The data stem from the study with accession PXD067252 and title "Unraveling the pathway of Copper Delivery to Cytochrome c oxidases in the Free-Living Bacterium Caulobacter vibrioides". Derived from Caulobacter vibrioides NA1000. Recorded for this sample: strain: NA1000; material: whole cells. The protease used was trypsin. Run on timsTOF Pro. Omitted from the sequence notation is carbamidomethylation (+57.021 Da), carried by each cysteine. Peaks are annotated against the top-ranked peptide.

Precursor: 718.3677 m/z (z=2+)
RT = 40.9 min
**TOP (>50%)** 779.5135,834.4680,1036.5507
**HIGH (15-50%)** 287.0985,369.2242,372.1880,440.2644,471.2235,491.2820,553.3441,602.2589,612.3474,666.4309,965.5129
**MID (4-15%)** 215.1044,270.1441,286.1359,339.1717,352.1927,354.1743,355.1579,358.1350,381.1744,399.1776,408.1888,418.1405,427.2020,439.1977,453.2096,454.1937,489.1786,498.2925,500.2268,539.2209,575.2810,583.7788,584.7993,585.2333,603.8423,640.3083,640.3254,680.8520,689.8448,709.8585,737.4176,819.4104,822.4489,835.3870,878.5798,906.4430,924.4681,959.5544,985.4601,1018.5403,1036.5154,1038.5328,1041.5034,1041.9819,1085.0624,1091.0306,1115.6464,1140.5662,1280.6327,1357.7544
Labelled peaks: 491.2820: y5; 737.4176: y7 +FV; 834.4680: y8 +P; 965.5129: y9 +M; 1036.5507: y10 +A; 287.0985: b3 +DGN; 471.2235: b5 +IA; 602.2589: b6 +M; 1018.5403: y10-H2O; 453.2096: b5-H2O; 454.1937: b5-NH3; 585.2333: b6-NH3; 709.8585: precursor-NH3++; 575.2810: int PFVSSG
Match: DGNIAMPFVSSGLK
Estimated confidence: 0.90
Elemental formula: C63H102N16O20S
Calculated monoisotopic mass: 1434.7177 Da
Mass error: +2.2 ppm
Share of listed intensity explained: 43%
Cleavages seen: 6 of 13
Residues whose order the peaks leave open: D1-N3, F8-V9, S10-K14